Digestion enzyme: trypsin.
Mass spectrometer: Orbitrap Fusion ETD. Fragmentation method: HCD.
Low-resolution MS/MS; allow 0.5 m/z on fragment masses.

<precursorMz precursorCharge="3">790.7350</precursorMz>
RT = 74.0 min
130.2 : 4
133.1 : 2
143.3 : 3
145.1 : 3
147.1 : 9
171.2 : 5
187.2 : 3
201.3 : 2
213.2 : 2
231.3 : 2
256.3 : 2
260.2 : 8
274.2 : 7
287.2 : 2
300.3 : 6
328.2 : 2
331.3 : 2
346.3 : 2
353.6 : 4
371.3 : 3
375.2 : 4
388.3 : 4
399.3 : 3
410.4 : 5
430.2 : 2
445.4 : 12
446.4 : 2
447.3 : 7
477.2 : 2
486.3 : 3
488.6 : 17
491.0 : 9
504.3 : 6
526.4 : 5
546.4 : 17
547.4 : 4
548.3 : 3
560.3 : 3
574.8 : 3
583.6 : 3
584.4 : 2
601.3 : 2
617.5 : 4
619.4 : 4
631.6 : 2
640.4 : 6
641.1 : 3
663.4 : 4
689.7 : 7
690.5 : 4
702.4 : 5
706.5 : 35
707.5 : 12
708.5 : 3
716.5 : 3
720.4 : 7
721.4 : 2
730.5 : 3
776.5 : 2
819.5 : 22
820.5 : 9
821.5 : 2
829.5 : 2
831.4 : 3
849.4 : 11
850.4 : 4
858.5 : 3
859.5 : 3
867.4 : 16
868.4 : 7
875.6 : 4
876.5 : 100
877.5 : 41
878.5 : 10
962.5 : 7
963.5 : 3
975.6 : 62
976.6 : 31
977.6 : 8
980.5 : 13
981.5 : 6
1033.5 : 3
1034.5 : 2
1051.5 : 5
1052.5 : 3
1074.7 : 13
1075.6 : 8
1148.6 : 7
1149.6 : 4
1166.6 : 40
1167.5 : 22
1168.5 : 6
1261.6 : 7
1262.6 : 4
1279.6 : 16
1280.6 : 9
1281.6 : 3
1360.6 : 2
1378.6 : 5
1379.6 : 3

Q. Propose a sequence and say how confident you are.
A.
  KAQPNSSYQSNIAHLNNENLK 95%

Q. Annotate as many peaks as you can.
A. 147.1 -> y1; 260.2 -> y2; 617.5 -> y5; 1279.6 -> y11; 640.4 -> y11^2+; 829.5 -> y14^2+; 328.2 -> b3; 876.5 -> b8; 546.4 -> b10^2+; 1280.6 -> y11 iso1

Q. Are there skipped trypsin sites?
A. Cleavage did not occur after K1; the total is 1.

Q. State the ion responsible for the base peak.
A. Peak at m/z 876.5, assigned b8: the first 8 residues (KAQPNSSY), charge 1+.

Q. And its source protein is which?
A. Cyclin-dependent kinase 5 activator 1 (Cdk5r1, P61809), residues 67 to 87.

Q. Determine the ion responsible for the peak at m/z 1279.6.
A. The ion y11 accounts for m/z 1279.6: the last 11 residues (NIAHLNNENLK), charge 1+.